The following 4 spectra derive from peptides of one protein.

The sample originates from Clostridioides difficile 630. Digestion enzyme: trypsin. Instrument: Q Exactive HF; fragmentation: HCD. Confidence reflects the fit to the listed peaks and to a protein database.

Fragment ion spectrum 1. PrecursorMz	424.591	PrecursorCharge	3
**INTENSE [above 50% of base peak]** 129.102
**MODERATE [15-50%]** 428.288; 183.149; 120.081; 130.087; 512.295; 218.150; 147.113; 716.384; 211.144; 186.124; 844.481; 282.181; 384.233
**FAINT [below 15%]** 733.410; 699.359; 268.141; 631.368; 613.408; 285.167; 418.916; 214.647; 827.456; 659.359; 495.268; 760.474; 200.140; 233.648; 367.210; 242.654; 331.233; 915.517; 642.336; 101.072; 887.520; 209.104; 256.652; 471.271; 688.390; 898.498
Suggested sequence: QRVQFGKPIAK (prob. 0.99)
Annotated peaks: 147.11 is y1 | 218.15 is y2 | 331.23 is y3 | 428.29 is y4 | 214.65 is y4(2+) | 613.41 is y6 | 760.47 is y7 | 285.17 is b2 | 384.23 is b3 | 512.30 is b4 | 256.65 is b4(2+) | 659.36 is b5 | 716.38 is b6 | 844.48 is b7 | 471.27 is b8(2+) | 129.10 is y1-18 | 130.09 is y1-17 | 200.14 is y2-18 | 268.14 is b2-17 | 367.21 is b3-17 | 495.27 is b4-17 | 642.34 is b5-17 | 699.36 is b6-17 | 827.46 is b7-17 | 101.07 is a1 | 631.37 is a5 | 688.39 is a6 | 418.92 is p-17(3+) | 183.15 is internal PI-28 | 186.12 is internal GK | 211.14 is internal PI | 282.18 is internal PIA | 120.08 is imm(F)

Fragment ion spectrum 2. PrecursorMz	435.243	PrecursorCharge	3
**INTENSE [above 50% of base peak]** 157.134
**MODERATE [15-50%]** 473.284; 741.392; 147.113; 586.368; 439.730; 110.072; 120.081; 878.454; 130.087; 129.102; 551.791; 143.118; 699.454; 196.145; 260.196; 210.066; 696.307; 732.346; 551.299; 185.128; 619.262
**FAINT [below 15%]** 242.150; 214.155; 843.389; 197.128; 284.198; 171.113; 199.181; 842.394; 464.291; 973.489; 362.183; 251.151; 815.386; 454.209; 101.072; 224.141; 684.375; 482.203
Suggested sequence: ALQLHGGYGFIK (prob. 0.99)
Annotated peaks: 147.11 is y1 | 260.20 is y2 | 464.29 is y4 | 684.38 is y6 | 741.39 is y7 | 878.45 is y8 | 439.73 is y8(2+) | 185.13 is b2 | 129.10 is y1-18 | 130.09 is y1-17 | 551.79 is y10-17(2+) | 157.13 is a2 | 214.16 is internal LQ-28 | 242.15 is internal LQ | 251.15 is internal LH | 101.07 is imm(Q) | 110.07 is imm(H) | 120.08 is imm(F)
Looks chimeric with: GIIIGIQR (2+, m/z 435.28): 171.11 is b2 | 284.20 is b3 | 473.28 is y4 | 586.37 is y5 | 699.45 is y6

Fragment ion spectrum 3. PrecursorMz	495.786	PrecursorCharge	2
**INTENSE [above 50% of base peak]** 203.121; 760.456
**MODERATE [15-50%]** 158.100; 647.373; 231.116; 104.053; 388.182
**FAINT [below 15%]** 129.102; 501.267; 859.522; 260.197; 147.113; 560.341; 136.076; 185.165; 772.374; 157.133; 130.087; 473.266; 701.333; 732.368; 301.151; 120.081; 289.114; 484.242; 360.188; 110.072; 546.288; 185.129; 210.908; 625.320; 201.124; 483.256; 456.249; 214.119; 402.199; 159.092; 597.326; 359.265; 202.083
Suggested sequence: MVISSNVLK (prob. 0.99)
Annotated peaks: 147.11 is y1 | 260.20 is y2 | 359.27 is y3 | 560.34 is y5 | 647.37 is y6 | 760.46 is y7 | 859.52 is y8 | 231.12 is b2 | 129.10 is y1-18 | 130.09 is y1-17 | 203.12 is a2 | 201.12 is internal IS | 202.08 is internal SN | 214.12 is internal NV | 289.11 is internal SSN | 301.15 is internal SNV | 388.18 is internal SSNV | 402.20 is internal ISSN | 104.05 is imm(M)

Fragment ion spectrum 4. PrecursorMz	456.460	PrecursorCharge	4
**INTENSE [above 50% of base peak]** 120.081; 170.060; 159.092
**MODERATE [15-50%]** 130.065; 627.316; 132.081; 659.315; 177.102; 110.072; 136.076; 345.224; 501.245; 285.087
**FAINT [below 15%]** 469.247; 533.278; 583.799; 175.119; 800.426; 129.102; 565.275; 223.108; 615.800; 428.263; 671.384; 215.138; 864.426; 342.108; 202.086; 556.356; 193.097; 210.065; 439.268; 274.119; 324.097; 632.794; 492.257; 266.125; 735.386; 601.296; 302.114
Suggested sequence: WDGFSTGAHEDKM[+15.9949]GIR (prob. 0.99)
Annotated peaks: 175.12 is y1 | 345.22 is y3 | 492.26 is y4 | 735.39 is y6 | 864.43 is y7 | 501.25 is y8(2+) | 565.28 is y10(2+) | 615.80 is y11(2+) | 659.32 is y12(2+) | 302.11 is b2 | 428.26 is y4-64 | 556.36 is y5-64 | 671.38 is y6-64 | 800.43 is y7-64 | 469.25 is y8-64(2+) | 533.28 is y10-64(2+) | 583.80 is y11-64(2+) | 627.32 is y12-64(2+) | 274.12 is a2 | 266.13 is internal GAH | 110.07 is imm(H) | 120.08 is imm(F) | 159.09 is imm(W)

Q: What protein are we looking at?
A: Acyl-CoA dehydrogenase, short-chain specific (acdB, Q188I5).

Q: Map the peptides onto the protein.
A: WDGFSTGAHEDKMGIR (188-203), QRVQFGKPIAK (265-275), ALQLHGGYGFIK (332-343), MVISSNVLK (369-377).

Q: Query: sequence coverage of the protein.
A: Sequence coverage: 48/377 residues, 13%.